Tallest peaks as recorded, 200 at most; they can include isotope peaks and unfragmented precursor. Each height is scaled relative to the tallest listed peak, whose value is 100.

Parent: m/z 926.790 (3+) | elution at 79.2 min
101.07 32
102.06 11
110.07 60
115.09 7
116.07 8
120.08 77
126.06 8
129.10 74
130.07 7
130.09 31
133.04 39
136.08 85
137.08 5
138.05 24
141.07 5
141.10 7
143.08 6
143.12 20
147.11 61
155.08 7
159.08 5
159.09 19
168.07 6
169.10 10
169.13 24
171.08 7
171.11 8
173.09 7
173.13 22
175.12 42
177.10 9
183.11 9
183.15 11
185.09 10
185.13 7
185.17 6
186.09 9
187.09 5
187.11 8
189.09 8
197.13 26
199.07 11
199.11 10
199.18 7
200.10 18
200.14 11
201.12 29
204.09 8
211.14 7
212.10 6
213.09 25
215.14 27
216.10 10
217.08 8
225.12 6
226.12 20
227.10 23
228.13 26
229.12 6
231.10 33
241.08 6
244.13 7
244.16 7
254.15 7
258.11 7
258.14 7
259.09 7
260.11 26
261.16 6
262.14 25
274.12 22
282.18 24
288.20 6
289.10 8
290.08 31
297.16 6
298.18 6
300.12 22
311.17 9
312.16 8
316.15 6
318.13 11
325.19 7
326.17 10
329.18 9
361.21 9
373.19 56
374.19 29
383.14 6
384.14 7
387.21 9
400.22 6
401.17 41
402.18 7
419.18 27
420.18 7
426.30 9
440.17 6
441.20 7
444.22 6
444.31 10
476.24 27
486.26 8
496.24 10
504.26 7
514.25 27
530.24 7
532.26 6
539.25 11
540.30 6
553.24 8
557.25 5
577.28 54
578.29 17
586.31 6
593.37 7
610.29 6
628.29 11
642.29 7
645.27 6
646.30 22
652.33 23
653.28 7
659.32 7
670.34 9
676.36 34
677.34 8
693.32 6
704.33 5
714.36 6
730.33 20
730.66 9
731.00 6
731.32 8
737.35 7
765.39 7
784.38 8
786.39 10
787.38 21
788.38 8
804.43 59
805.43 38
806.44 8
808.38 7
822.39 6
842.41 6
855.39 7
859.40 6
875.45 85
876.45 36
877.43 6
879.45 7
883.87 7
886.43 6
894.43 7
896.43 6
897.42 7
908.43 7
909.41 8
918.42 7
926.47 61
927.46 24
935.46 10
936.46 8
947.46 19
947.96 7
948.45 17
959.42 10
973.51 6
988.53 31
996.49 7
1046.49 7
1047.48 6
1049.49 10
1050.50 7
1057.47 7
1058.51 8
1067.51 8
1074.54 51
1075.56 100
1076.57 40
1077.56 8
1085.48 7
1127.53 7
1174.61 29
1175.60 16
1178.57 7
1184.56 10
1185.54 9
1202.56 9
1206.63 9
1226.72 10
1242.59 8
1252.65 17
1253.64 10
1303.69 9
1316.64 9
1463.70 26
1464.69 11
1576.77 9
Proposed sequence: TSETINPTDGSVIC(+57.02)QVSLAQVTDVDK as its M+1 isotope
Assignment confidence: 55%
Next best: TSETINPTDGSVIC(+57.02)Q(+0.98)VSLAQVTDVDK, probability 30%
Either deamidation, or the instrument picked a heavier isotope.
Species: Homo sapiens | Precursor neutral mass: 2777.348 Da (M+1 peak)
Assignments, taking the likeliest candidate: {"101.07": "immonium Q", "102.06": "immonium E", "129.10": "y1-H2O", "130.09": "y1-NH3", "133.04": "immonium C(cam)", "147.11": "y1", "171.08": "b2-H2O", "189.09": "b2", "244.13": "y2-H2O", "262.14": "y2", "300.12": "b3-H2O", "311.17": "int TIN-H2O", "316.15": "int VTD", "318.13": "b3", "325.19": "int INP", "329.18": "int TIN", "361.21": "y3", "373.19": "int VIC(+57.02)", "374.19": "int VIC(+57.02) isotope", "400.22": "int SLAQ", "401.17": "b4-H2O", "419.18": "b4", "420.18": "b4 isotope", "476.24": "y4", "486.26": "y9-NH3++", "514.25": "b5-H2O", "532.26": "b5", "557.25": "int PTDGSV", "577.28": "y5", "578.29": "y5 isotope", "628.29": "b6-H2O", "646.30": "b6", "659.32": "y6-NH3", "676.36": "y6", "786.39": "y7-H2O", "787.38": "y7-NH3", "788.38": "y7-NH3 isotope", "804.43": "y7", "805.43": "y7 isotope", "875.45": "y8", "876.45": "y8 isotope", "959.42": "b9", "988.53": "y9", "1075.56": "y10", "1076.57": "y10 isotope", "1085.48": "b11-H2O", "1174.61": "y11", "1184.56": "b12-H2O", "1185.54": "b12-NH3", "1202.56": "b12"}

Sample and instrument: Organism of origin: Homo sapiens. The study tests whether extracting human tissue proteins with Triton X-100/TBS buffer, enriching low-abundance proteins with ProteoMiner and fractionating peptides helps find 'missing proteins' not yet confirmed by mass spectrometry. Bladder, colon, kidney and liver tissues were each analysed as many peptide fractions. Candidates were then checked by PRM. Experimental condition: material: liver tissue; method: LC-MS/MS, Q Exactive HF. Proteins were subjected to digestion with trypsin. MS2 fragmentation method: HCD.